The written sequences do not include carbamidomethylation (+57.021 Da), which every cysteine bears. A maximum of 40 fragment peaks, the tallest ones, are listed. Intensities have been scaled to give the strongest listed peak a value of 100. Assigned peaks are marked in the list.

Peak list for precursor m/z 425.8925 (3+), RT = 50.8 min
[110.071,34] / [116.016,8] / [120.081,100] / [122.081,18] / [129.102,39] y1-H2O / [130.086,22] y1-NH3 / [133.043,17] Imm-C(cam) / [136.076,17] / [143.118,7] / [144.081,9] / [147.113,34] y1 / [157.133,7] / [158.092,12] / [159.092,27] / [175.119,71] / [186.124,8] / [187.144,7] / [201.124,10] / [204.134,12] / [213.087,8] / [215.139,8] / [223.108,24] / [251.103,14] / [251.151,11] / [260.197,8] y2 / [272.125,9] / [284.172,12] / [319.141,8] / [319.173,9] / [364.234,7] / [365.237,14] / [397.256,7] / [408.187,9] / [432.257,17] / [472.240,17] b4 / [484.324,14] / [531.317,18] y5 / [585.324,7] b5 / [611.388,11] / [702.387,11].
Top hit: KDIDLCAEALK [99%]
Modified residues: only the fixed ones | Chemical formula: C54H94N14O19S | Monoisotopic mass: 1274.6540 Da | Bond coverage: 5 of 10 | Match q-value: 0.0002 | Source protein: 2-isopropylmalate synthase (leuA, A0A857DJ76) | Protein's organism: Dehalobacter restrictus | Residues the ladder does not order: K1-D4, A7-A9

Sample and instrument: Taxonomy: Dehalobacter restrictus. Protein cleavage by trypsin. The measurements used Orbitrap Exploris 480 as the mass spectrometer and HCD for fragmentation.